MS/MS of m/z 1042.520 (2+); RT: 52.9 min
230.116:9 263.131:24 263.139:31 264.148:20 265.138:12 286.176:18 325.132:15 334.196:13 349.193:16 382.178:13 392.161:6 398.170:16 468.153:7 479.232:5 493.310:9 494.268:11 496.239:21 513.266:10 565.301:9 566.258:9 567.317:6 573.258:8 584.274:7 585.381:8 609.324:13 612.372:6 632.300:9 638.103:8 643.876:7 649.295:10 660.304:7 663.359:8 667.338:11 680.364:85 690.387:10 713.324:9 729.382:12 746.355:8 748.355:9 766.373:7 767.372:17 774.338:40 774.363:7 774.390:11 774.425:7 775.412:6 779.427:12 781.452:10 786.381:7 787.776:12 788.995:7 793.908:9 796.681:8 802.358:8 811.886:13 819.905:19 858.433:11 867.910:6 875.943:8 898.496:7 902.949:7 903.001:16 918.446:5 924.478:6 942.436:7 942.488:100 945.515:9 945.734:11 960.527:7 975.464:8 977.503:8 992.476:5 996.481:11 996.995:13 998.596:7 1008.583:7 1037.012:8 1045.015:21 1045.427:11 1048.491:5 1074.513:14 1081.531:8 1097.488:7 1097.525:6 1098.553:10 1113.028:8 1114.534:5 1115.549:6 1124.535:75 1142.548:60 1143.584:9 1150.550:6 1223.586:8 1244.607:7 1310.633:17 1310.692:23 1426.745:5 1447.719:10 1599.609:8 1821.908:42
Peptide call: SAAFPGENPATVPAPETIAPF
Match confidence: likely, 80%
Lower-ranked matches: something else (unlikely, 20%)
Measured neutral mass: 2083.025 Da
Peak labels:
m/z 942.488: y9+
m/z 1124.535: b12-H2O+
m/z 1142.548: b12+
m/z 1821.908: b19+
m/z 774.338: b8+
m/z 263.139: y2+
m/z 1310.692: y13+
m/z 496.239: int(PAPET)
m/z 286.176: int(TIA)
m/z 1310.633: b14+
m/z 398.170: int(PGEN)
m/z 609.324: int(PAPETI)
m/z 774.390: y7+
m/z 566.258: int(PGENPA)
m/z 632.300: a7+
m/z 230.116: b3+
m/z 942.436: b10+
m/z 660.304: b7+
m/z 924.478: y9-H2O+

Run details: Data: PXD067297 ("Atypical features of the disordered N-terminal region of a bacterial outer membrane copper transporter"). Sample from Caulobacter vibrioides NA1000. Sample conditions: strain: NA1000; medium: PYE. Protease for the digest: trypsin. These spectra were measured on timsTOF Pro.